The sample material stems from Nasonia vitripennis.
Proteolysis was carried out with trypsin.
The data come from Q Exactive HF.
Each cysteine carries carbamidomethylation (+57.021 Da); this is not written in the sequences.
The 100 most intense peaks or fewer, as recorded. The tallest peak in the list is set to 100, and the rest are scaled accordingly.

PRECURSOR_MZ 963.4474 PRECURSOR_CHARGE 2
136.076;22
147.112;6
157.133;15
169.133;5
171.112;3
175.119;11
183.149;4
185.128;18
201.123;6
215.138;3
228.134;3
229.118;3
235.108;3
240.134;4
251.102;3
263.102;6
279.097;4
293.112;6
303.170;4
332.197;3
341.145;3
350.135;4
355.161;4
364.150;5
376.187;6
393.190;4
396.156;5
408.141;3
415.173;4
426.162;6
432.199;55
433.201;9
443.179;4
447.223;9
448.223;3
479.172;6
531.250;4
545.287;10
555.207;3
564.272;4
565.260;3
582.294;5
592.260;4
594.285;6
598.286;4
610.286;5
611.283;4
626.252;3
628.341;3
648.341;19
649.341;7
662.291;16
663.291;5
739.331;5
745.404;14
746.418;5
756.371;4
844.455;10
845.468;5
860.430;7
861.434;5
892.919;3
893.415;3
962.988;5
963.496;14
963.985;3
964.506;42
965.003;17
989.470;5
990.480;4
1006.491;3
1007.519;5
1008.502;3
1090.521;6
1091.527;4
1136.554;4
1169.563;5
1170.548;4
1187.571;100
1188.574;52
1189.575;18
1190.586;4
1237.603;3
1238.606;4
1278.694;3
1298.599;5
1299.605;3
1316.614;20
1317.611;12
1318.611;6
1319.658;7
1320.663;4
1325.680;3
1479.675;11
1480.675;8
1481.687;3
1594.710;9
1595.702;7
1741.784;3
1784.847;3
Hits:
1. ALFDYEPTEDSLLPCR [0.99]
Calculated monoisotopic mass: 1924.8877 Da | Precursor error: -3.9 ppm | Backbone bonds with an ion: 12 of 15 | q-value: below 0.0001 | Precursor neutral mass: 1924.880 Da
Fragment matches:
1187.57: y10
432.20: y3
1188.57: y10 isotope
136.08: imm(Y)
1316.61: y11
1189.58: y10 2nd isotope
185.13: b2
157.13: a2
745.40: y6
1317.61: y11 isotope
1479.68: y12
175.12: y1
545.29: y4
433.20: y3 isotope
1594.71: y13
447.22: b4
1480.68: y12 isotope
860.43: y7
1595.70: y13 isotope
263.10: int FD
293.11: int YE
376.19: int LFD
1090.52: y9
1318.61: y11 2nd isotope
201.12: int SL
594.29: y10(2+)
426.16: int FDY
582.29: a5
739.33: b6
1298.60: y11-H2O
1169.56: y10-H2O
989.47: y8
861.43: y7 isotope
610.29: b5
1190.59: y10 3rd isotope
1170.55: y10-NH3
415.17: y3-NH3
279.10: int DY
1091.53: y9 isotope
443.18: int PTED
990.48: y8 isotope
1299.61: y11-H2O isotope
251.10: int DY-CO
408.14: int DYE
1741.78: y14
1481.69: y12 2nd isotope
555.21: int FDYE
448.22: b4 isotope
235.11: int FD-CO
332.20: b3
Probably mixed in: SSEMNVMVPIGNNDYTEYPVPEQFK, charge 3, m/z 963.44; its peaks: y1 147.11, y7 844.46, y8 1007.52, y9 1136.55, y10 1237.60